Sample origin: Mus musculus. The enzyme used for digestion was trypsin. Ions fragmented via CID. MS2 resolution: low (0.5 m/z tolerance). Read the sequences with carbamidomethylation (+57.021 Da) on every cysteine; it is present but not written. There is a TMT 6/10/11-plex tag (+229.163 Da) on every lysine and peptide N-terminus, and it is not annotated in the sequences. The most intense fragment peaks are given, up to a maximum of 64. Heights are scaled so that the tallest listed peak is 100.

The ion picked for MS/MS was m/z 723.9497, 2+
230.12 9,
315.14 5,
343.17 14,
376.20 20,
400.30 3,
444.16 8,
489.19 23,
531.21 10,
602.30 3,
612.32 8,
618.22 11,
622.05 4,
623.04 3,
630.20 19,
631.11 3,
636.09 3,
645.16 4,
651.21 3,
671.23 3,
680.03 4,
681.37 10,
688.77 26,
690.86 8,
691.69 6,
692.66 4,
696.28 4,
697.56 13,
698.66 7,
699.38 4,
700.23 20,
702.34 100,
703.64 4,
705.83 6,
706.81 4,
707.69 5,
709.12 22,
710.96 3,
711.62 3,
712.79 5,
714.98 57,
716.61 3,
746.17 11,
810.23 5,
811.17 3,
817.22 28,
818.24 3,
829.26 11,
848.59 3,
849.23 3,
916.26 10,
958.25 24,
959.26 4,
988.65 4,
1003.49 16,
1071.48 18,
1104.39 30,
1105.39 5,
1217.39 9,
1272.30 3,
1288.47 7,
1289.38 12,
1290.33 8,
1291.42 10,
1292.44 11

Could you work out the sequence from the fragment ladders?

Neutral precursor mass: 1445.885 Da, from m/z 723.9497 at charge 2+.

Beginning at water plus a proton (19.018), read the y ions from the C-terminus:
y1 376.20: +357.18 = K(+229.16)
y2 489.19: +112.99 = L/I
y3 618.22: +129.03 = E
y4 746.17: +127.95 = Q
y5 817.22: +71.05 = A
y6 916.26: +99.04 = V
y7 1003.49: +87.23 = S
y8 1104.39: +100.90 = T
Gap between the last y ion and the whole peptide (MH+): 342.50 = L/I with the terminal +229.16

From a start of one proton (1.007), the b ions read from the N-terminal end:
b1 343.17: +342.16 = L/I with the terminal +229.16
b2 444.16: +100.99 = T
b3 531.21: +87.05 = S
b4 630.20: +98.99 = V
b6 829.26: +199.06 = a gap, perhaps A + Q
b7 958.25: +128.99 = E
b8 1071.48: +113.23 = L/I
End of the b ladder to MH+ - H2O: 357.40 = K(+229.16)

The peptide that matches is LTSVAQELK, with a calculated mass of 1445.886 Da. The masses do not tell L from I, so that choice is not read from the ladders.

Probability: 99%
Peak assignments: 315.14 -> a1; 343.17 -> b1; 376.20 -> y1; 444.16 -> b2; 489.19 -> y2; 531.21 -> b3; 602.30 -> a4; 612.32 -> b4-H2O; 618.22 -> y3; 630.20 -> b4; 631.11 -> b4 isotope; 714.98 -> parent-H2O++; 746.17 -> y4; 817.22 -> y5; 818.24 -> y5 isotope; 829.26 -> b6; 916.26 -> y6; 958.25 -> b7; 959.26 -> b7 isotope; 1003.49 -> y7; 1071.48 -> b8; 1104.39 -> y8; 1105.39 -> y8 isotope